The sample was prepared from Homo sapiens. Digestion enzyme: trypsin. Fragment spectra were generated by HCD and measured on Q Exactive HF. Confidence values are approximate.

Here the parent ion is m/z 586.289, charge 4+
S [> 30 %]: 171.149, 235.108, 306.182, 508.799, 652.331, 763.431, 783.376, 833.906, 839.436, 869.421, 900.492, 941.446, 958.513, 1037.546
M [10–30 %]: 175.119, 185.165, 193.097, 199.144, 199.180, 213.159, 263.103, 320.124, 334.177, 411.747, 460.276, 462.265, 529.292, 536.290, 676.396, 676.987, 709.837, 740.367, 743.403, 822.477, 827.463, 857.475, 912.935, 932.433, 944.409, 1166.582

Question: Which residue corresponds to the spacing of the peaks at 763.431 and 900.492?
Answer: The two peaks differ by 137.061; this matches histidine (H), residue mass 137.059.

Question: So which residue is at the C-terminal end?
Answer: Arginine, written R.

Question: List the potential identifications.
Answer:
* VVDFGSATFDHEHHSTIVSTR, probability 0.99

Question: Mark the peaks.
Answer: 175.119: y1, 462.265: y4, 676.396: y6, 763.431: y7, 900.492: y8, 1037.546: y9, 1166.582: y10, 652.331: y11²⁺, 709.837: y12²⁺, 783.376: y13²⁺, 833.906: y14²⁺, 869.421: y15²⁺, 912.935: y16²⁺, 941.446: y17²⁺, 676.987: y18³⁺, 199.144: b2, 932.433: y17-H2O²⁺, 171.149: a2, 185.165: internal IV-CO, 213.159: internal IV, 235.108: internal DF-CO, 263.103: internal DF, 320.124: internal DFG

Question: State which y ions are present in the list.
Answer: y1, y4, y6, y7, y8, y9, y10, y11, y12, y13, y14, y15, y16, y17 and y18.

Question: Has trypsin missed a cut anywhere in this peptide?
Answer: None.

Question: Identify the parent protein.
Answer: Dual specificity protein kinase CLK2 (CLK2, P49760), residues 325 to 345.